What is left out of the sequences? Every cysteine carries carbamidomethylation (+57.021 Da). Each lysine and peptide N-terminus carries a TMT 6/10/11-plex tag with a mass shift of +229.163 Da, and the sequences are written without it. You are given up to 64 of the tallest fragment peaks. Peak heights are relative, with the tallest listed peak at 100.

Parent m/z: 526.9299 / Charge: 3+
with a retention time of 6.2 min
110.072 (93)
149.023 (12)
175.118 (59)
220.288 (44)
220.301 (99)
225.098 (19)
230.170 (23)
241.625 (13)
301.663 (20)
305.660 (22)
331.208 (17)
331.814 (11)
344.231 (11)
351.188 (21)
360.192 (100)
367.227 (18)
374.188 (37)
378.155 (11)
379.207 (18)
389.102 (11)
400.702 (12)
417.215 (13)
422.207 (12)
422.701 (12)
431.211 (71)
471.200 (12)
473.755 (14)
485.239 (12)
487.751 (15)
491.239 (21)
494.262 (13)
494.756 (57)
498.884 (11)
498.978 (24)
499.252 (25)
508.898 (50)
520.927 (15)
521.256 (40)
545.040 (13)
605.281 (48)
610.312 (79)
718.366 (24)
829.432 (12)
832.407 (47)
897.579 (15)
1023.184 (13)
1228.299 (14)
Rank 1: HAGDHNLNCGVR
Confidence in the match: 0.99
Also possible: none in contention
PTMs: only the fixed ones | Chemical formula: C61[13C]4H104N23[15N]O20S | Monoisotopic mass: 1577.7684 Da | Precursor error: -0.3 ppm | Share of listed intensity explained: 49% | Bonds covered: 8 of 11 | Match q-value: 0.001 | Neutral mass: 1577.768 Da
Fragment assignments: y1 +R (175.118), y3 +GV (331.208), y4 +C (491.239), y5 +N (605.281), y6 +L (718.366), y7 +N (832.407), y8^2+ +H (485.239), b1 +H (367.227), b4 +AGD (610.312), b4^2+ (305.660), b5^2+ +H (374.188), b6^2+ +N (431.211), b7^2+ +L (487.751), b6-18^2+ (422.207), b6-17^2+ (422.701), p-18^3+ (520.927), p-17^3+ (521.256), imm(H) (110.072), whole tag (230.170)

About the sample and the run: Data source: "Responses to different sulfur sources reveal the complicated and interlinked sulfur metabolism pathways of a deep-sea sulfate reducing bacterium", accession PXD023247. Sample source (organism): Oceanidesulfovibrio marinus. Sample conditions: run type: fraction series; strain: CS1; material: cells. Protease: trypsin. Instrument: Q Exactive Plus; fragmentation: HCD.